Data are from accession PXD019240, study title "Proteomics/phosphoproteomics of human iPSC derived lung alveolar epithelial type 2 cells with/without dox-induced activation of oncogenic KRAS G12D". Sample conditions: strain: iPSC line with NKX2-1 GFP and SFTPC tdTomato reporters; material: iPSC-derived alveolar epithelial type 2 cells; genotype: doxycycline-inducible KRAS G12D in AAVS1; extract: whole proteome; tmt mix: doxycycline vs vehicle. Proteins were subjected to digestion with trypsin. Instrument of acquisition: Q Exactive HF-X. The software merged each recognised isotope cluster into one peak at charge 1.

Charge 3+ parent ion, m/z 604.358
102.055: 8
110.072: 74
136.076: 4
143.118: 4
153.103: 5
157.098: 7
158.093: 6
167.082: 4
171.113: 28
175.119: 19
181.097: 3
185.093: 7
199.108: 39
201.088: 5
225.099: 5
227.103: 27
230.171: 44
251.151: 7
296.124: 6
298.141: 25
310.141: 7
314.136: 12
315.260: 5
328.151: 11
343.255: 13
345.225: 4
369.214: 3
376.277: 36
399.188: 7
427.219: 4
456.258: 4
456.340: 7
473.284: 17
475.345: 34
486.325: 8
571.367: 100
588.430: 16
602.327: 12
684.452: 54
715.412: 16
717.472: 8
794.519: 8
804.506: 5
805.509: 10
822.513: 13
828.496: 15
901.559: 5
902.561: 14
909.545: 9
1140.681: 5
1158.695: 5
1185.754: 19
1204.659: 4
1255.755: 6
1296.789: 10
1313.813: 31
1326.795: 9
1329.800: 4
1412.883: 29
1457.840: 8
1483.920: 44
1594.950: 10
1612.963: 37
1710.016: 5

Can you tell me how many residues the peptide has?
14 residues long.

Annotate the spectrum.
175.12  y1
345.23  y3
473.28  y4
602.33  y5
715.41  y6
828.50  y7
1185.75  y8
1313.81  y9
1412.88  y10
1483.92  y11
1612.96  y12
1710.02  y13
199.11  b2
328.15  b3
399.19  b4
158.09  y1-NH3
456.26  y4-NH3
1296.79  y9-NH3
1594.95  y12-H2O
181.10  b2-H2O
310.14  b3-H2O
171.11  a2
298.14  int PEA
102.06  Imm-E
230.17  whole tag

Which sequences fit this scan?
TPEAVQK[+229.1629]LLEQGLR
Match confidence: 0.99

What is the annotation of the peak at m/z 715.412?
At m/z 715.412 the ion is y6, which denotes the last 6 residues (LEQGLR), charge 1+.

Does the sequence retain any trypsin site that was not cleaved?
Uncut after K7; total 1.

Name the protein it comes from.
Fatty acid synthase (FASN, P49327), residues 430 to 443.

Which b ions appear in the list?
b2, b3 and b4.